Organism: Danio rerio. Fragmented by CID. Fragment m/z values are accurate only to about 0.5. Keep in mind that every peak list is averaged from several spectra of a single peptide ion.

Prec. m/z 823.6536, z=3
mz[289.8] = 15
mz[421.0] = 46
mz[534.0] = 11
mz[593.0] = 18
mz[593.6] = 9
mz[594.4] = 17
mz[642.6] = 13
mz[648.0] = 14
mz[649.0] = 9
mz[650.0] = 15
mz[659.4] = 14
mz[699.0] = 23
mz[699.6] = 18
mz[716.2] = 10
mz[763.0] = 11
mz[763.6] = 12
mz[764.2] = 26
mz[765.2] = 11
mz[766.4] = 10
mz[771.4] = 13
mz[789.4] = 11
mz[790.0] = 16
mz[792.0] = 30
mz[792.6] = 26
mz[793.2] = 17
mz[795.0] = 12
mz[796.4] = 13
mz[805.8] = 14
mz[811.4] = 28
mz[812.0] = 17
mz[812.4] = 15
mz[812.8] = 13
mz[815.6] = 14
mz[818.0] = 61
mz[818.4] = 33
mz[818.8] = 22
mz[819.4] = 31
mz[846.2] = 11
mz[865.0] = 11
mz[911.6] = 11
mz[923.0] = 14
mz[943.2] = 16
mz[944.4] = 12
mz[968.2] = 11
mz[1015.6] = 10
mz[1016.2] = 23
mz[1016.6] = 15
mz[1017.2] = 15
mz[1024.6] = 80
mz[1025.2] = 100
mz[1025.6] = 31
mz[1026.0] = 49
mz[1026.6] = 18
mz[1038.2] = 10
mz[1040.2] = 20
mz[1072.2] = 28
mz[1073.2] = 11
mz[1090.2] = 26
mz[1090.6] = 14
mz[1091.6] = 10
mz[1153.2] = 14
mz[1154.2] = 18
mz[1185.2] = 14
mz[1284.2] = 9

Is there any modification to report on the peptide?
Yes. To be listed: oxidation on M7 and carbamidomethylation on C14.

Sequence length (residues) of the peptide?
20 residues in total.

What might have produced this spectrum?
  ENFGGQM(+15.99)YELMDDC(+57.02)DNIMDR, probability 0.99

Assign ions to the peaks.
421.0 (y3), 593.6 (b10 2+), 642.6 (y10 2+), 650.0 (b11-H2O 2+), 699.6 (y11 2+), 716.2 (b12 2+), 818.0 (precursor-H2O 3+), 911.6 (b15 2+), 943.2 (b8), 1025.2 (b17 2+), 1038.2 (y8), 1040.2 (y17 2+), 1090.6 (b18 2+)

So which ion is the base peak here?
Assignment for m/z 1025.2: b17 2+, i.e. the first 17 residues (ENFGGQMYELMDDCDNI), charge 2+.

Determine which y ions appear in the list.
y3, y8, y10, y11 and y17.